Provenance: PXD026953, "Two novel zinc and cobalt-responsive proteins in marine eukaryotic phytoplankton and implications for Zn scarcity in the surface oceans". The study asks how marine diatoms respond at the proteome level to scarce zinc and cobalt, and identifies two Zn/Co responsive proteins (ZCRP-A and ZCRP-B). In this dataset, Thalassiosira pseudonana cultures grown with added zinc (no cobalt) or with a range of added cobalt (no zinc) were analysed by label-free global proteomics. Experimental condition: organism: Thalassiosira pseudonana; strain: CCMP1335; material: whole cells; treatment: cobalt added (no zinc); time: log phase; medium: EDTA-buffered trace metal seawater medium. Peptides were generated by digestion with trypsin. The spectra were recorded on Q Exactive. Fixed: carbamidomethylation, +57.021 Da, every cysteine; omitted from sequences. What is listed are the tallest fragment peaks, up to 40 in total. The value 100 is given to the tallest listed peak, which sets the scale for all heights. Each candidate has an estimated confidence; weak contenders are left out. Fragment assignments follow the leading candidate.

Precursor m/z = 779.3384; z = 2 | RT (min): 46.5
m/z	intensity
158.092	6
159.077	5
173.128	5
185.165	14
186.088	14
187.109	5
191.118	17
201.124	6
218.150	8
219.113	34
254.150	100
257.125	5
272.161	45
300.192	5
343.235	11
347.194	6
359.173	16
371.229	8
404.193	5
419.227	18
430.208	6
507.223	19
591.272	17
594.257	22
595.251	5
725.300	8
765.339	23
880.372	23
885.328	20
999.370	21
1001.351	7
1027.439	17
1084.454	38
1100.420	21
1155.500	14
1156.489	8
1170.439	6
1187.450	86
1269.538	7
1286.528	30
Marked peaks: 159.077: b2+, 187.109: internal-VS, 201.124: y2-NH3+, 218.150: y2+, 254.150: b3-H2O+, 272.161: b3+, 300.192: internal-SIV, 343.235: a4+, 347.194: y3+, 371.229: b4+, 507.223: y4+, 594.257: y5+, 725.300: y6+, 885.328: y7+, 999.370: y8+, 1100.420: y9+, 1187.450: y10+, 1286.528: y11+
Best hit: ASIVSTNCMSCEAK (99%)
Chemical formula: C60H104N18O24S3
Calculated mass: 1556.6633 Da
Share of listed intensity explained: 58%
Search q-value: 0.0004
Precursor neutral mass: 1556.662 Da
Stretches of unproven order: A1-S2, A13-K14
Likely also present: FAANAGFDSSGDGGTGK (2+), giving 219.113: b2+, 404.193: b4+, 419.227: y5+, 591.272: y7+, 765.339: y9+, 880.372: y10+, 1027.439: y11+, 1084.454: y12+, 1155.500: y13+, 1269.538: y14+